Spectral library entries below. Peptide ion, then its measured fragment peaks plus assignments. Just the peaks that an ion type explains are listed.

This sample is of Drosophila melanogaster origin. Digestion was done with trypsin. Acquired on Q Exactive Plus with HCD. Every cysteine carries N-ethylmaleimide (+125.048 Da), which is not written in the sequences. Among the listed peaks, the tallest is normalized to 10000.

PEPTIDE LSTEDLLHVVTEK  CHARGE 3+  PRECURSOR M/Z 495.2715
110.0718 2927 (immonium H), 129.1025 4937 (y1-H2O), 130.0867 2337 (y1-NH3),
147.1129 3722 (y1), 173.1286 5342 (a2), 183.1128 1271 (b2-H2O),
201.1235 7041 (b2), 276.1555 1168 (y2), 346.1236 2368 (internal TED),
356.7038 1211 (y6(2+)), 377.2032 2558 (y3), 476.2716 2012 (y4),
527.3008 2649 (y9(2+)), 575.3402 2806 (y5), 582.8164 1858 (y10-H2O(2+)),
591.8225 3301 (y10(2+)), 642.3455 8229 (y11(2+)), 685.8621 10000 (y12(2+)),
712.3984 5773 (y6), 825.4819 3901 (y7), 938.5628 1241 (y8),
1053.5930 3364 (y9), 1182.6320 1363 (y10)
Confidence in the match: 0.99

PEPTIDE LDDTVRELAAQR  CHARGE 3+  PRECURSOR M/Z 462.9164
101.0714 139 (immonium Q), 102.0553 139 (immonium E), 157.1335 243 (internal LA-CO),
158.0924 120 (y1-NH3), 175.1191 793 (y1), 185.1288 101 (internal LA),
201.1235 1357 (a2), 229.1185 992 (b2), 286.1508 153 (y2-NH3),
344.1451 187 (b3), 374.2143 381 (y3), 422.2433 343 (y7(2+)),
445.2517 640 (y4), 471.7784 511 (y8(2+)), 522.3019 2681 (y9(2+)),
570.8079 192 (y10-H2O(2+)), 571.3074 321 (y10-NH3(2+)), 579.8152 6689 (y10(2+)),
628.3239 888 (y11-H2O(2+)), 637.3286 10000 (y11(2+)), 687.3783 285 (y6),
826.4550 174 (y7-NH3), 829.4084 275 (b7)
Confidence in the match: 0.99

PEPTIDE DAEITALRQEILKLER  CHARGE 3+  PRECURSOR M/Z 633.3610
159.0766 2681 (a2), 175.1191 1316 (y1), 187.0715 3843 (b2),
197.1282 322 (internal IT-H2O), 215.1390 571 (internal IT), 288.1195 340 (a3),
316.1139 3420 (b3), 417.2459 597 (y3), 429.1986 302 (b4),
528.3275 480 (y13(3+)), 545.3408 894 (y4), 571.3413 1020 (y14(3+)),
592.8594 701 (y9(2+)), 595.0198 388 (y15(3+)), 627.3580 517 (prec-H2O(3+)),
627.6907 665 (prec-NH3(3+)), 649.4019 664 (y10(2+)), 658.4255 594 (y5),
684.9198 1969 (y11(2+)), 726.9344 496 (y12-NH3(2+)), 735.4437 10000 (y12(2+)),
791.9853 6177 (y13(2+)), 847.4939 602 (y14-H2O(2+)), 856.5068 3542 (y14(2+)),
1127.5718 369 (b10)
Confidence in the match: 0.99

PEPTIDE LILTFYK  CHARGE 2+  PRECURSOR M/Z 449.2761
74.0608 287 (immonium T), 84.0815 1240 (immonium K-NH3), 86.0971 10000 (immonium L/I),
120.0811 2175 (immonium F), 129.1024 1420 (y1-H2O), 130.0865 338 (y1-NH3),
136.0757 583 (immonium Y), 147.1129 716 (y1), 187.1443 426 (internal LT-CO),
197.1288 416 (internal LT-H2O), 199.1806 5332 (a2), 215.1391 209 (internal LT),
227.1756 1311 (b2), 249.1238 353 (internal TF), 310.1763 960 (y2),
344.1967 617 (internal LTF-H2O), 362.2079 161 (internal LTF), 457.2445 518 (y3),
558.2927 798 (y4), 653.3652 223 (y5-H2O), 671.3765 2847 (y5),
784.4617 506 (y6)
Confidence in the match: 0.99